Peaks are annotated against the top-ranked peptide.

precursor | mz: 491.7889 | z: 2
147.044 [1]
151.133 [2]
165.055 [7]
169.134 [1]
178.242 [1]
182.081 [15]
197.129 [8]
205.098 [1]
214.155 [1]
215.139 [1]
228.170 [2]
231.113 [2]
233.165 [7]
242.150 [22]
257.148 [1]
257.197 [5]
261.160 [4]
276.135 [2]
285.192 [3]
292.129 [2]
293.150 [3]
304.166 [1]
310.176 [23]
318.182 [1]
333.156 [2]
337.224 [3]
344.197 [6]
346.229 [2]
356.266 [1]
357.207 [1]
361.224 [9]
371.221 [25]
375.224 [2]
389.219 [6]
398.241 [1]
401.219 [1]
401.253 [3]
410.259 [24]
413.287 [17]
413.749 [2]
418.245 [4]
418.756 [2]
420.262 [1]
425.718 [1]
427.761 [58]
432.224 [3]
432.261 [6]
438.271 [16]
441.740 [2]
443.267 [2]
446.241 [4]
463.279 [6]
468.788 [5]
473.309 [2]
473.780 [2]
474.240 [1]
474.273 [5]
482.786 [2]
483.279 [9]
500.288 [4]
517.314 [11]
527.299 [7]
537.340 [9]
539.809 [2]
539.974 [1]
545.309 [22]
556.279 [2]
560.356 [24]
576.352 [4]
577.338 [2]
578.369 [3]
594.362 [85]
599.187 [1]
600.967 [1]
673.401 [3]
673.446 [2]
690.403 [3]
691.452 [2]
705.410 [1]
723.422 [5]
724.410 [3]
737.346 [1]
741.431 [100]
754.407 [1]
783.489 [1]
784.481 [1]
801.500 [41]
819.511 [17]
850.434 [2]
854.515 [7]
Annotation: 741.431 y(6), 594.362 y(5), 427.761 y(7)++, 801.500 b(8), 371.221 y(6)++, 310.176 y(2), 545.309 b(6), 242.150 b(3), 413.287 int. GVKK, 438.271 y(3), 182.081 y(1), 517.314 a(6), 537.340 y(4), 483.279 precursor-NH3++, 361.224 a(4), 854.515 y(7), 233.165 int. IF-CO, 527.299 b(6)-H2O, 389.219 b(4), 432.261 int. FGVK, 463.279 y(8)++, 257.197 int. KK, 446.241 b(5), 418.245 a(5), 261.160 int. IF, 724.410 y(6)-NH3, 293.150 y(2)-NH3, 401.253 b(8)++, 673.401 b(7), 285.192 int. GVK, 482.786 precursor-H2O++, 228.170 int. VK, 577.338 y(5)-NH3, 214.155 a(3), 356.266 int. VKK, 304.166 int. FGV, 783.489 b(8)-H2O, 318.182 int. IFG, 420.262 y(3)-H2O, 205.098 int. FG
Proposed peptide: GAIFGVKKY - confident, 99%
Chemical formula: C48H75N11O11
Calculated monoisotopic mass: 981.5648 Da
Share of listed intensity explained: 76%
Protein match: Sulfide:quinone oxidoreductase, mitochondrial (SQOR, Q9Y6N5)
Residues: 234-242
Taxon: Homo sapiens
Observed mass: 981.563 Da
Order not shown by the fragments: none

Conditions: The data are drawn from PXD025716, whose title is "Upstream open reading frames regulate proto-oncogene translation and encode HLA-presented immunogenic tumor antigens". The sample comes from Homo sapiens. Conditions of this sample: material: CD34-enriched hematopoietic progenitor cells from mobilized blood; clinical group: benign (no hematological malignancy); extract: HLA class I peptides (W6/32 immunoaffinity); method: nano-LC-MS/MS, Orbitrap Fusion Lumos, CID, positive. No protease digestion was performed before the peptides were measured. Fragmentation was carried out by CID.